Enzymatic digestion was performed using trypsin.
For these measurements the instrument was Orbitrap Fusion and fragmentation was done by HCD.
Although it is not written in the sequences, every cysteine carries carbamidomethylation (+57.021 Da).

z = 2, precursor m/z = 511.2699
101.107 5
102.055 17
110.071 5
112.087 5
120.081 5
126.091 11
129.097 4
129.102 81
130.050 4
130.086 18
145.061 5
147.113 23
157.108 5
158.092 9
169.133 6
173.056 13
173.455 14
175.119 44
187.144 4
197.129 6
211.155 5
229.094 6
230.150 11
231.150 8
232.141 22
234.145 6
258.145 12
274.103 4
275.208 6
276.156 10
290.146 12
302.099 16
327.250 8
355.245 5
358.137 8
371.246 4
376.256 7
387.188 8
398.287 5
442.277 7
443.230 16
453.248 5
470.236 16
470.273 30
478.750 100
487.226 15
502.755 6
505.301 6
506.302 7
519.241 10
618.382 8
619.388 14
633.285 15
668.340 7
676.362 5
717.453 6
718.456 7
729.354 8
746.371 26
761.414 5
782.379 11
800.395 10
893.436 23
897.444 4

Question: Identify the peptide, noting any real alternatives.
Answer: KFINNEEK
Conf.: high
Other possibilities: none

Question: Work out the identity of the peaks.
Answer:
147.113,y1
276.156,y2
519.241,y4
633.285,y5
893.436,y7
129.102,y1-H2O
130.086,y1-NH3
258.145,y2-H2O
387.188,y3-H2O
371.246,b3-H2O
729.354,b6-NH3
101.107,a1
502.755,parent-NH3++
358.137,int(NNE)
102.055,E immonium
120.081,F immonium

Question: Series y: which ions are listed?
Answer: y1, y2, y4, y5 and y7.